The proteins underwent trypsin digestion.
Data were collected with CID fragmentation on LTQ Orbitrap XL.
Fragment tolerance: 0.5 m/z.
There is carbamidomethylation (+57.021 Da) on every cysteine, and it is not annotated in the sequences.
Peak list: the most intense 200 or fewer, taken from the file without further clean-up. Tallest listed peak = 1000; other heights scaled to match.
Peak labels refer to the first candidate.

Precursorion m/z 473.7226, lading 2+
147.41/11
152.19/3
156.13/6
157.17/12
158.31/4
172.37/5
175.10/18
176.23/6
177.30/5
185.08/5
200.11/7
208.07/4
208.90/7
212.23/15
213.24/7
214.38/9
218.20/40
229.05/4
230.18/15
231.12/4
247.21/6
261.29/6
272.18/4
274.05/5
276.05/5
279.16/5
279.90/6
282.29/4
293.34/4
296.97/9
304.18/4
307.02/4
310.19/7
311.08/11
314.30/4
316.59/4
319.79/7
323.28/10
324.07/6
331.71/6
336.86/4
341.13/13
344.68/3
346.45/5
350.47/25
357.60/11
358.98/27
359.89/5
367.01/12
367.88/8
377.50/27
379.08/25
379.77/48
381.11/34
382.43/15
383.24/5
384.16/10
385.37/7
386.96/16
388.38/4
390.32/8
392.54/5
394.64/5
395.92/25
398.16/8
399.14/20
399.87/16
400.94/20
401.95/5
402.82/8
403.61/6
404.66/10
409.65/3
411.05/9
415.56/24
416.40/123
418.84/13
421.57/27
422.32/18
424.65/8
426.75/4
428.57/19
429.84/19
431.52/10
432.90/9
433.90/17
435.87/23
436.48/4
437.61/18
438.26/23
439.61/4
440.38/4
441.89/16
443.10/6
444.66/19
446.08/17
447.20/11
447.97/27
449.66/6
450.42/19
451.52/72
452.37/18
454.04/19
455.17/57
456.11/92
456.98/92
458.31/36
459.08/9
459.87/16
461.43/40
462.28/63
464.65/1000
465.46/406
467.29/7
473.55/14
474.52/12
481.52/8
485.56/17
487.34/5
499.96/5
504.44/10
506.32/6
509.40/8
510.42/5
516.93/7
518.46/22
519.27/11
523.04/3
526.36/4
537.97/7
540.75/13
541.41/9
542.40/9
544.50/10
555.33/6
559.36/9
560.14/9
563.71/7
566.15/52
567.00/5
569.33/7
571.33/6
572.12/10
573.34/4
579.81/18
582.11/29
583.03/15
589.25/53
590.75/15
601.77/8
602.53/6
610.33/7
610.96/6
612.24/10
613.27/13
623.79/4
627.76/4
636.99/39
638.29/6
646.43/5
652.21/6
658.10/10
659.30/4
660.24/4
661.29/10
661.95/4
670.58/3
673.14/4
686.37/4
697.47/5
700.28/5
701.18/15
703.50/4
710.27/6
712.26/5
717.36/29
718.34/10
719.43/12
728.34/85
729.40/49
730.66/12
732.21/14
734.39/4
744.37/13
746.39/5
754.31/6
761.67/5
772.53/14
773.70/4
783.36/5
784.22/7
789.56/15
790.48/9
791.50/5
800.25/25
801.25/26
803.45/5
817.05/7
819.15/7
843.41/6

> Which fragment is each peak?
y3 at 381.11; y5 at 589.25; y6 at 717.36; y7++ at 416.40; b5 at 566.15; b7 at 800.25; precursor-H2O++ at 464.65; b5 iso1 at 567.00; y6 iso1 at 718.34

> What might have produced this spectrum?
#1 DNQAHAYK, probability 0.98

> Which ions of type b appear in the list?
b5 and b7.

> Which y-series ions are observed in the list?
y3, y5, y6 and y7.

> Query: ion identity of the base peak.
m/z 464.65 is precursor-H2O++: the whole peptide after loss of water.